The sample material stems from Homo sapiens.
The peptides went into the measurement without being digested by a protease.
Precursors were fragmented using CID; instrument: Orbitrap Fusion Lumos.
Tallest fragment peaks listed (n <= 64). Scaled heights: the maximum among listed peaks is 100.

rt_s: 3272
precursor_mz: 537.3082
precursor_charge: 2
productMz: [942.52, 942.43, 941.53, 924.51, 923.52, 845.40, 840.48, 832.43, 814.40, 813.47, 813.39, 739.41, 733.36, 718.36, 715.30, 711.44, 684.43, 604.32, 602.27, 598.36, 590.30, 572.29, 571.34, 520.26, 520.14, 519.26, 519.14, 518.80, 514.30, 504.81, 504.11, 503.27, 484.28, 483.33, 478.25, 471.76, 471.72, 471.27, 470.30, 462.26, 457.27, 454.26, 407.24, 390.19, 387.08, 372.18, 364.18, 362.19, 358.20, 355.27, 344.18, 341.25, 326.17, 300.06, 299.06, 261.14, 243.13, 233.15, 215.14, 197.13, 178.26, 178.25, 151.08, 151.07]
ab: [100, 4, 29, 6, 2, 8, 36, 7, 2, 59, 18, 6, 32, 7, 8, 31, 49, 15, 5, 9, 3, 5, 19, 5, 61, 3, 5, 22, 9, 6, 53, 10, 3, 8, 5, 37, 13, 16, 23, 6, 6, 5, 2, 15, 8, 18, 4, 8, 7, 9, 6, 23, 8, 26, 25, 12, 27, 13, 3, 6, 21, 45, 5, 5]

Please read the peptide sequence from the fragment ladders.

Taking the precursor at m/z 537.3082 with its charge of 2+, we get a neutral mass of 1072.602 Da.

y series, read from the C-terminus, beginning at water plus a proton (19.018):
y2 261.14: +242.12 = a gap consistent with E + L/I, or K + N
y3 390.19: +129.05 = E
y4 503.27: +113.08 = L/I
y5 604.32: +101.05 = T
y6 733.36: +129.04 = E
y7 832.43: +99.07 = V
From the final y ion to the whole peptide (MH+): 241.18 = a gap consistent with K + L/I

With a proton (1.007) as the starting point, the b ladder from the N-terminus reads:
b? 341.25: +340.24 = an open gap
b? 470.30: +129.05 = E
b? 571.34: +101.04 = T
b? 684.43: +113.09 = L/I
b? 813.47: +129.04 = E
b? 942.52: +129.05 = E
Delta mass, final b ion to full peptide (MH+ minus water): 113.08 = L/I

These singly charged ions give only part of the sequence: <241.18>VETLEEL. L is written for L/I.

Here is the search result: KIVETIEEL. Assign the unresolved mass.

KI weighs 241.179, for the gap of 241.18.
The whole peptide comes to 1072.602 Da, against 1072.602 measured.

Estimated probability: 0.99
Marked peaks: int(TI-18) (197.13) | int(TI) (215.14) | y2-18 (243.13) | y2 (261.14) | int(ETI-18) (326.17) | b3 (341.25) | int(ETI) (344.18) | y3-18 (372.18) | y3 (390.19) | b7^2 (407.24) | b4 (470.30) | b8^2 (471.76) | y4 (503.27) | b5 (571.34) | y5 (604.32) | b6 (684.43) | y6 (733.36) | b7 (813.47) | y7 (832.43) | b8-18 (924.51) | b8 (942.52)
Probably co-isolated: KIIQDIETI [z=2] - y2 (233.15) | b3 (355.27) | y3 (362.19) | b4 (483.33) | y5 (590.30) | b5 (598.36) | b6 (711.44) | y6 (718.36) | b7 (840.48) | b8 (941.53)